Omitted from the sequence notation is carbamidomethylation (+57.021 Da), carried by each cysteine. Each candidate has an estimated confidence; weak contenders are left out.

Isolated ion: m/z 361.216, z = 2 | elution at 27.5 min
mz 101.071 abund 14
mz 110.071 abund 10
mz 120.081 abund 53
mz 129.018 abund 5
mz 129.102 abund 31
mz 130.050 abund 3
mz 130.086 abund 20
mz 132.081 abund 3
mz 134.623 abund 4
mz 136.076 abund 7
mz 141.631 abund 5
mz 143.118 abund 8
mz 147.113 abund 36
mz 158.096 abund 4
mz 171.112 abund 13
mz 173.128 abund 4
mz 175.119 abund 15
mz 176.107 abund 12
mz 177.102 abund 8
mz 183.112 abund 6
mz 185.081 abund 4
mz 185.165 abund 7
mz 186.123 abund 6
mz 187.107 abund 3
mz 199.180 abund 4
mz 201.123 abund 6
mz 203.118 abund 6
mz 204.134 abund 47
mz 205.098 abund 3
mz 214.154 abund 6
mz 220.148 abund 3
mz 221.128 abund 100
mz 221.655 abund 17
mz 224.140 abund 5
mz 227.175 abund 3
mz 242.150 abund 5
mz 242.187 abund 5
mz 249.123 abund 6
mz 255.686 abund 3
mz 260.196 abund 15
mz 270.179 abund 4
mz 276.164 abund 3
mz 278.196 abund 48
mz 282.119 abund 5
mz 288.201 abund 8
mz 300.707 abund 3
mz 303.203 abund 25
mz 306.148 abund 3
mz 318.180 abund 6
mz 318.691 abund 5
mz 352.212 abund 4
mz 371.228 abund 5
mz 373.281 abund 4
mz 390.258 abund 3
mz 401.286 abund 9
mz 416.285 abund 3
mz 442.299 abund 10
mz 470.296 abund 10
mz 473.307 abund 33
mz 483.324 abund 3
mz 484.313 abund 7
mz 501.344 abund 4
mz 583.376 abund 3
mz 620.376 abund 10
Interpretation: TFGLVGK
Match probability: 0.99
Elemental formula: C34H56N8O9 | Theoretical neutral mass: 720.4170 Da | Neutral mass: 720.417 Da | Termini: one end was not made by the enzyme
Fragment assignments:
120.08 → imm F
129.10 → y1-H2O+
130.09 → y1-NH3+
143.12 → GL-CO internal
147.11 → y1+
171.11 → GL internal
177.10 → FG-CO internal
186.12 → y2-H2O+
187.11 → y2-NH3+
204.13 → y2+
205.10 → FG internal
221.13 → a2+
249.12 → b2+
270.18 → GLV internal
303.20 → y3+
306.15 → b3+
318.18 → FGL internal
352.21 → p-H2O++
416.29 → y4+
473.31 → y5+
620.38 → y6+

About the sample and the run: Proteins were proteolysed with trypsin. Recorded with HCD fragmentation (instrument: Q Exactive HF).